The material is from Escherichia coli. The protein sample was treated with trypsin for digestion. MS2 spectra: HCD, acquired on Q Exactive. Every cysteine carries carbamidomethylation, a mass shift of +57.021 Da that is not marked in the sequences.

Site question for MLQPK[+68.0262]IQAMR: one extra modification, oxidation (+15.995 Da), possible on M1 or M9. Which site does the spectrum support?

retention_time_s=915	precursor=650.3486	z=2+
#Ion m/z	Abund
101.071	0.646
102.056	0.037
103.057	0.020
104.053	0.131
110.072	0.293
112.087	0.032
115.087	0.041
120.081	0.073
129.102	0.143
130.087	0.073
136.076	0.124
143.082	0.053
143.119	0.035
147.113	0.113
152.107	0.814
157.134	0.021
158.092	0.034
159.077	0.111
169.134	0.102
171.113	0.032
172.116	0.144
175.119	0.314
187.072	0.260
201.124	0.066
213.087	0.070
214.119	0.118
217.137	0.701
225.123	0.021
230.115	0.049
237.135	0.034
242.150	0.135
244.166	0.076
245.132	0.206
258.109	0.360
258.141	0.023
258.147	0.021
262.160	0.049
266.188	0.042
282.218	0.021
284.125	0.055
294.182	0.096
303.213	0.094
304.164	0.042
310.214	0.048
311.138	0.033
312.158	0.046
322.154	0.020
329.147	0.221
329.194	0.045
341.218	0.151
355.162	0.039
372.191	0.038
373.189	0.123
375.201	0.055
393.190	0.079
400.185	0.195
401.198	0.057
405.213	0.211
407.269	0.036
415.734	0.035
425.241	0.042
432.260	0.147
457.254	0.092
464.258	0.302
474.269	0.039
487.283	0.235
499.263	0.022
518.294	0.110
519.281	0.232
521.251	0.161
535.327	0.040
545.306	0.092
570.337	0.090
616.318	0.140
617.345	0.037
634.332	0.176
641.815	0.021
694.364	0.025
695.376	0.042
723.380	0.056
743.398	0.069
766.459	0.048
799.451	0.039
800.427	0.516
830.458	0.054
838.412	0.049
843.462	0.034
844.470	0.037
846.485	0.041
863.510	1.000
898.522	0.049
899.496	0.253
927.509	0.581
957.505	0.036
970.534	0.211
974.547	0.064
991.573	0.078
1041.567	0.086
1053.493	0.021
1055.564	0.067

M9 carries the modification: MLQPK[+68.0262]IQAM[+15.9949]R. Compatible with b2+ at 245.132, y7++ at 464.258 and y7+ at 927.509: M9. Not compatible: M1.

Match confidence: 99%
Fragment annotation:
* 101.071 = imm(Q)
* 104.053 = imm(M)
* 112.087 = imm(R-NH3)
* 158.092 = y1-NH3+
* 175.119 = y1+
* 217.137 = a2+
* 245.132 = b2+
* 322.154 = y2+
* 329.194 = y3-CH4SO+
* 373.189 = b3+
* 393.190 = y3+
* 415.734 = y6++
* 432.260 = y7-CH4SO++
* 457.254 = y4-CH4SO+
* 464.258 = y7++
* 521.251 = y4+
* 535.327 = int(LQPK[+68.0262])
* 570.337 = y5-CH4SO+
* 634.332 = y5+
* 766.459 = y6-CH4SO+
* 830.458 = y6+
* 863.510 = y7-CH4SO+
* 927.509 = y7+
* 991.573 = y8-CH4SO+
* 1055.564 = y8+